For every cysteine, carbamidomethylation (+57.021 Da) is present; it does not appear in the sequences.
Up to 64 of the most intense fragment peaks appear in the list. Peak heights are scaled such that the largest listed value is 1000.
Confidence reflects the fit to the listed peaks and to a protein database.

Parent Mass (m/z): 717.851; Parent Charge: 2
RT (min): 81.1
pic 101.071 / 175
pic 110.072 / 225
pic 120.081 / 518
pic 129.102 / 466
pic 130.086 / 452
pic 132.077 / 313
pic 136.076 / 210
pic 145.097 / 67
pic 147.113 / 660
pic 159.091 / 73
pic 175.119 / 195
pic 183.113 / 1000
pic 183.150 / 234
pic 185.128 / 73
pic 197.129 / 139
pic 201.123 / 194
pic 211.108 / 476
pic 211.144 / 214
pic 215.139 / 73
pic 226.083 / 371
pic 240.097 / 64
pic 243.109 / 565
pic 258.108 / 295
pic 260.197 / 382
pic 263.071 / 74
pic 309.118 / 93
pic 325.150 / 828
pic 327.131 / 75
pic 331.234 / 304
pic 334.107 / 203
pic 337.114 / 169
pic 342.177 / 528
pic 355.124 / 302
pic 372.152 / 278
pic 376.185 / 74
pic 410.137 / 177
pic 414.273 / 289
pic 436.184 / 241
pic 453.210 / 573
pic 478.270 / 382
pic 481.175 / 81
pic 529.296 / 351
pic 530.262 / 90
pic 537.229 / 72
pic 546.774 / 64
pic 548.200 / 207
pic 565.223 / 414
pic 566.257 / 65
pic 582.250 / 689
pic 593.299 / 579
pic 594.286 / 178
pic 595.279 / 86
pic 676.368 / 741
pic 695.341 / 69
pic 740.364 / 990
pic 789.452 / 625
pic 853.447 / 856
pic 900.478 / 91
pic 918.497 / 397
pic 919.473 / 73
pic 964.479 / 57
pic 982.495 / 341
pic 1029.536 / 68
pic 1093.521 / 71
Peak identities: [(147.113, "y1 +K"), (260.197, "y2 +L"), (331.234, "y3 +A"), (478.270, "y4 +M[Oxidation]"), (593.299, "y5 +D"), (740.364, "y6 +F"), (853.447, "y7 +L"), (982.495, "y8 +E"), (211.108, "b2 +[Gln->pyro-Glu]-QV"), (325.150, "b3 +N"), (453.210, "b4 +Q"), (582.250, "b5 +E"), (695.341, "b6 +L"), (129.102, "y1-H2O"), (130.086, "y1-NH3"), (414.273, "y4-CH4SO"), (529.296, "y5-CH4SO"), (676.368, "y6-CH4SO"), (789.452, "y7-CH4SO"), (918.497, "y8-CH4SO"), (964.479, "y8-H2O"), (1093.521, "y9-NH3"), (546.774, "y9-H2O++"), (436.184, "b4-NH3"), (565.223, "b5-NH3"), (183.113, "a2"), (185.128, "int AL"), (240.097, "int QE-H2O"), (243.109, "int NQ"), (258.108, "int QE"), (263.071, "int DM[Oxidation]"), (334.107, "int DM[Oxidation]A"), (342.177, "int VNQ"), (372.152, "int NQE"), (376.185, "int LFD"), (410.137, "int FDM[Oxidation]"), (481.175, "int FDM[Oxidation]A"), (101.071, "Q immonium"), (120.081, "F immonium")]
Candidate: [Gln->pyro-Glu]-QVNQELFDM[Oxidation]ALK
Reliability: 99%
Chemical formula: C63H99N15O21S; Explained intensity: 80%; Bonds covered: 10 of 11; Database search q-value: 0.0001; Order taken from the database: Q1-V2

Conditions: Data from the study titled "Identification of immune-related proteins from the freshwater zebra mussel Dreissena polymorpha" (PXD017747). This one is from Dreissena polymorpha. The study looks for immune proteins of the zebra mussel Dreissena polymorpha by exposing pooled hemolymph ex vivo for 4 h to the protozoan Cryptosporidium parvum or to RNA poly I:C (a virus mimic), against unexposed controls. Hemocytes and plasma were analysed separately by label-free shotgun proteomics, with five replicates per condition and compartment. The proteins were cleaved with trypsin. Spectra were acquired on Q Exactive HF.